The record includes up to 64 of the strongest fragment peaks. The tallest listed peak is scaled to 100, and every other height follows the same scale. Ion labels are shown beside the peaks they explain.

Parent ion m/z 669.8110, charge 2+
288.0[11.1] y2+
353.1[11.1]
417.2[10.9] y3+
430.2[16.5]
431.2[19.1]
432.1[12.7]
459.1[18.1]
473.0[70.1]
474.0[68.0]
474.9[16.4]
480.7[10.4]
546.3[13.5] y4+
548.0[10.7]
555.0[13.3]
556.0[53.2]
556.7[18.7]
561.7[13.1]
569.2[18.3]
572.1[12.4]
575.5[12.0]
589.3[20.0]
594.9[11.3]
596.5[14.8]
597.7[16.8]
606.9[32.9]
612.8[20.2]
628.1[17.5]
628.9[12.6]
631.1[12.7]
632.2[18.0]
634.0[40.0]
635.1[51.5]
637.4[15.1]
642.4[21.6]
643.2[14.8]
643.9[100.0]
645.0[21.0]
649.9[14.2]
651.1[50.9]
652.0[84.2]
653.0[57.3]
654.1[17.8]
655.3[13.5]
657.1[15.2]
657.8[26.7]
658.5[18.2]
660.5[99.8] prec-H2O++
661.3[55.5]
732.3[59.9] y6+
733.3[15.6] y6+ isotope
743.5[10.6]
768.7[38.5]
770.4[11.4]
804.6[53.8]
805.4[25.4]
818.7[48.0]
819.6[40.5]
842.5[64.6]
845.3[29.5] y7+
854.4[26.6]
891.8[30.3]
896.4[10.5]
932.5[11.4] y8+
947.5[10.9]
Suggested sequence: GFDSSLGEEEIR
Match confidence: very strong
Also possible: n/a
PTMs: none
Molecular formula: C56H87N15O23
Theoretical neutral mass: 1337.6099 Da
Order not shown by the fragments: G1-S4, G7-E8, I11-R12

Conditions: Proteolysis was carried out with trypsin. The data were collected using CID fragmentation. Low-resolution MS/MS; allow 0.5 m/z on fragment masses.